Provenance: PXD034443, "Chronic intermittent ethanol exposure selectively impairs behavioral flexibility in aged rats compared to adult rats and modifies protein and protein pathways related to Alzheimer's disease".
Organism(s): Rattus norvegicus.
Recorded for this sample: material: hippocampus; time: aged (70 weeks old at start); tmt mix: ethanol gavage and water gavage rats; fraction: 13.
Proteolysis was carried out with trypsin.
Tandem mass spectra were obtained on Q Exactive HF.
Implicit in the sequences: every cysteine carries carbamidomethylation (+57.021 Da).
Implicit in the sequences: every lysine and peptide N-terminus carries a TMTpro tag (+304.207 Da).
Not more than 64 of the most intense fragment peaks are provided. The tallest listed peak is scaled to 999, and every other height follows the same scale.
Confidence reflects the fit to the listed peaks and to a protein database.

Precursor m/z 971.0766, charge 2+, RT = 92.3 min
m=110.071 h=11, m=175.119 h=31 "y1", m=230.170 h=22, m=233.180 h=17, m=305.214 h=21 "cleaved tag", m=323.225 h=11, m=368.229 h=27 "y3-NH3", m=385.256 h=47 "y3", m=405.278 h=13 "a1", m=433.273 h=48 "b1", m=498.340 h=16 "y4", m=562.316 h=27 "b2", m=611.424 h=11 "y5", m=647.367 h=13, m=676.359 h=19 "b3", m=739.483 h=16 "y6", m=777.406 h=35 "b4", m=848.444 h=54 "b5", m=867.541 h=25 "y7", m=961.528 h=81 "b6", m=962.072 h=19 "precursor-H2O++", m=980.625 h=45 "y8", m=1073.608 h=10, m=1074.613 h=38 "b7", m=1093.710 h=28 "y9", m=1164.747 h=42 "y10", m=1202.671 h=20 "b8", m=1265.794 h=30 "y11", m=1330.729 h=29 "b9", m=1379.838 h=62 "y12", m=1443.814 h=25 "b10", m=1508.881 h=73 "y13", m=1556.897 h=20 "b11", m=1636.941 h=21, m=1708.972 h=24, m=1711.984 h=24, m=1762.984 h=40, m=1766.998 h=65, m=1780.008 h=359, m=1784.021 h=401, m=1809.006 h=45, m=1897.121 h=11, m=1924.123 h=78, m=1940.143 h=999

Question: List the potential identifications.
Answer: QENTAILQQLLPLR
Estimated confidence: 99%

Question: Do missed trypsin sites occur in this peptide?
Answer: None were missed.

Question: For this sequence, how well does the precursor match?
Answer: Expected m/z 971.0763; deviation +0.4 ppm.